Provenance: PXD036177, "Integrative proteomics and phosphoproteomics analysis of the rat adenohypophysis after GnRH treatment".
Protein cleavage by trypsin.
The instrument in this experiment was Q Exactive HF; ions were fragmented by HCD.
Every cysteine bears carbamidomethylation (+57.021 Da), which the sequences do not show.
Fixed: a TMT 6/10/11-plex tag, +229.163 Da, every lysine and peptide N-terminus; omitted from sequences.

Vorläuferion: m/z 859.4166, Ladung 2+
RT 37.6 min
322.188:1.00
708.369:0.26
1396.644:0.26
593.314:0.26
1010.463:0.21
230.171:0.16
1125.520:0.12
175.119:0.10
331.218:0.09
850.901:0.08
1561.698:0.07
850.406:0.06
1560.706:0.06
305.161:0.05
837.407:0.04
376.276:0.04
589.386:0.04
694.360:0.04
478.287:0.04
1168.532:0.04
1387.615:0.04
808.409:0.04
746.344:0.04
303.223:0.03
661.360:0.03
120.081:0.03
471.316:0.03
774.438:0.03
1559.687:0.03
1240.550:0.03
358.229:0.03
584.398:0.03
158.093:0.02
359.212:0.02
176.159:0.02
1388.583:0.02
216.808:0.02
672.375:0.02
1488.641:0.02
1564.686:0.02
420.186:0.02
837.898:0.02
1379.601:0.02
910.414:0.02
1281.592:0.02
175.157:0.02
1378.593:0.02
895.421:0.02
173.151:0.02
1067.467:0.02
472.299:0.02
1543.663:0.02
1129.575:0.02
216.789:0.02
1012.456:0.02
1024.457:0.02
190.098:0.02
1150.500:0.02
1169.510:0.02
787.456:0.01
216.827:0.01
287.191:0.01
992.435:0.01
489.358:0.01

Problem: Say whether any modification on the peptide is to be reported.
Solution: None to report.

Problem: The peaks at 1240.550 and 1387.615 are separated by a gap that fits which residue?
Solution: Taking the difference yields 147.065, in agreement with phenylalanine (F), residue mass 147.068.

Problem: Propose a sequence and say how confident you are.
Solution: TFDTNSDGTIDFR
Probability correct: 99%
Close rivals: nothing close

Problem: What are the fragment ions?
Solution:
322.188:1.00 y2
708.369:0.26 y6
1396.644:0.26 b11
593.314:0.26 b3
1010.463:0.21 b7
230.171:0.16 intact tag
1125.520:0.12 y10
175.119:0.10 y1
331.218:0.09 b1
850.901:0.08 precursor-NH3^2
1561.698:0.07 n/a
850.406:0.06 precursor-H2O^2
1560.706:0.06 n/a
305.161:0.05 y2-NH3
837.407:0.04 n/a
376.276:0.04 n/a
589.386:0.04 n/a
694.360:0.04 b4
478.287:0.04 b2
1168.532:0.04 b9
1387.615:0.04 y12
808.409:0.04 b5
746.344:0.04 n/a
303.223:0.03 a1
661.360:0.03 n/a
120.081:0.03 imm. F
471.316:0.03 n/a
774.438:0.03 n/a
1559.687:0.03 n/a
1240.550:0.03 y11
358.229:0.03 n/a
584.398:0.03 n/a
158.093:0.02 y1-NH3
359.212:0.02 n/a
176.159:0.02 n/a
1388.583:0.02 n/a
216.808:0.02 n/a
672.375:0.02 n/a
1488.641:0.02 n/a
1564.686:0.02 n/a
420.186:0.02 y3-NH3
837.898:0.02 n/a
1379.601:0.02 n/a
910.414:0.02 n/a
1281.592:0.02 n/a
175.157:0.02 n/a
1378.593:0.02 n/a
895.421:0.02 n/a
173.151:0.02 n/a
1067.467:0.02 n/a
472.299:0.02 n/a
1543.663:0.02 n/a
1129.575:0.02 n/a
216.789:0.02 n/a
1012.456:0.02 n/a
1024.457:0.02 n/a
190.098:0.02 n/a
1150.500:0.02 n/a
1169.510:0.02 n/a
787.456:0.01 n/a
216.827:0.01 n/a
287.191:0.01 n/a
992.435:0.01 n/a
489.358:0.01 n/a

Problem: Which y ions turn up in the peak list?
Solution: y1, y2, y6, y10, y11 and y12.

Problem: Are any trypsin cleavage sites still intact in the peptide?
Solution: Missed sites: 0.

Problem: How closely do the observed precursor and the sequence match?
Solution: The calculated value is m/z 859.4152, and the resulting error is +1.7 ppm.